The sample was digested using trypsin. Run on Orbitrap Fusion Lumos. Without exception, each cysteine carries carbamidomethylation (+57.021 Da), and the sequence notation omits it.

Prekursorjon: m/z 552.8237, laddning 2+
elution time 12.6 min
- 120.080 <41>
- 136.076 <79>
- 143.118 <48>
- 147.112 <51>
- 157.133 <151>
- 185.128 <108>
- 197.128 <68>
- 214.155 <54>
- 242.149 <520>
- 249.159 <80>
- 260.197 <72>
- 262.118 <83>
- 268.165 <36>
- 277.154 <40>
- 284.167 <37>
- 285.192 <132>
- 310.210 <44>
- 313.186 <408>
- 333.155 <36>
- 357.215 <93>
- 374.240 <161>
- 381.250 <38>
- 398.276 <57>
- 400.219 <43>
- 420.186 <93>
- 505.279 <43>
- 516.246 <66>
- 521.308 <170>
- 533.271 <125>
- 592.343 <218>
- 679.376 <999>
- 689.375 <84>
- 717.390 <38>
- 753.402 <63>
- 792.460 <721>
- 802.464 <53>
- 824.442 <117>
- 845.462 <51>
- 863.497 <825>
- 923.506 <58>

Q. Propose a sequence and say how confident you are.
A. AGIAISAFNLK
Estimated confidence: high

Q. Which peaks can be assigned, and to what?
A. 120.080 is imm F, 147.112 is y1, 157.133 is internal-IA-CO, 185.128 is internal-IA, 214.155 is a3, 242.149 is b3, 260.197 is y2, 262.118 is internal-FN, 285.192 is a4, 313.186 is b4, 333.155 is internal-AFN, 357.215 is y3-NH3, 374.240 is y3, 420.186 is internal-SAFN, 521.308 is y4, 592.343 is y5, 679.376 is y6, 792.460 is y7, 863.497 is y8

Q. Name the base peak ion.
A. Assignment for m/z 679.376: y6, i.e. the last 6 residues (SAFNLK), charge 1+.

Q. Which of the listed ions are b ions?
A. b3 and b4.

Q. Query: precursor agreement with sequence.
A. Theory gives m/z 552.8242; the error is then -0.9 ppm.